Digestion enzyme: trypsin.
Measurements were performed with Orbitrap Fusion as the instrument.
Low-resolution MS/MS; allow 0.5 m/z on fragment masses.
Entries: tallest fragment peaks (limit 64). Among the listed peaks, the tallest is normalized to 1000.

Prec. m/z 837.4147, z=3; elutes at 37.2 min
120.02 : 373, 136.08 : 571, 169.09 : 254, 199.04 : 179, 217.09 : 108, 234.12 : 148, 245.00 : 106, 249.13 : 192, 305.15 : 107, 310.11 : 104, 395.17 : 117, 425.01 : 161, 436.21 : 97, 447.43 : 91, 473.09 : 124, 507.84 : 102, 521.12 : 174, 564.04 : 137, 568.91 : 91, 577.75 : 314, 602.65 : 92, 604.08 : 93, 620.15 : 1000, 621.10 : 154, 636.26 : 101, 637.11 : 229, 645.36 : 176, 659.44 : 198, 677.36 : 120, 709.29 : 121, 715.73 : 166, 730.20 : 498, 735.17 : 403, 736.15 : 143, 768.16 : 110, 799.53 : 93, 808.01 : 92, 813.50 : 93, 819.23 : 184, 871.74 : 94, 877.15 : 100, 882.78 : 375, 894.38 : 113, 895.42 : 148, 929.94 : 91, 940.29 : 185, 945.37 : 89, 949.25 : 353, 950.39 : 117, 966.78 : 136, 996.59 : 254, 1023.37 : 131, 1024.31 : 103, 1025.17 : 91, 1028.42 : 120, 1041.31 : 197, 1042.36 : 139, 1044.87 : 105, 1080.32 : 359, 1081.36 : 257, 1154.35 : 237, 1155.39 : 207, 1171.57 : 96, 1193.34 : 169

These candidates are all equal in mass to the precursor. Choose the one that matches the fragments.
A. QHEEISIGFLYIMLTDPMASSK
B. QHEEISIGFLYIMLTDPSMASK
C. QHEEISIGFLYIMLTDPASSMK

QHEEISIGFLYIMLTDPSMASK (B). b and y ions matched to peaks: 16 for A, 18 for B and 15 for C.

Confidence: 0.99
Annotated peaks:
* 120.02 = imm F
* 136.08 = imm Y
* 234.12 = y2
* 305.15 = y3
* 521.12 = b9++
* 577.75 = b10++
* 620.15 = y6
* 621.10 = y6 isotope
* 637.11 = b5
* 659.44 = b11++
* 715.73 = b12++
* 735.17 = y7
* 736.15 = y7 isotope
* 819.23 = b7-H2O or y8-NH3
* 894.38 = b8 or y16++
* 949.25 = y9
* 950.39 = y9 isotope
* 1023.37 = b9-H2O
* 1041.31 = b9
* 1042.36 = b9 isotope
* 1080.32 = y10
* 1081.36 = y10 isotope
* 1154.35 = b10
* 1155.39 = b10 isotope
* 1193.34 = y11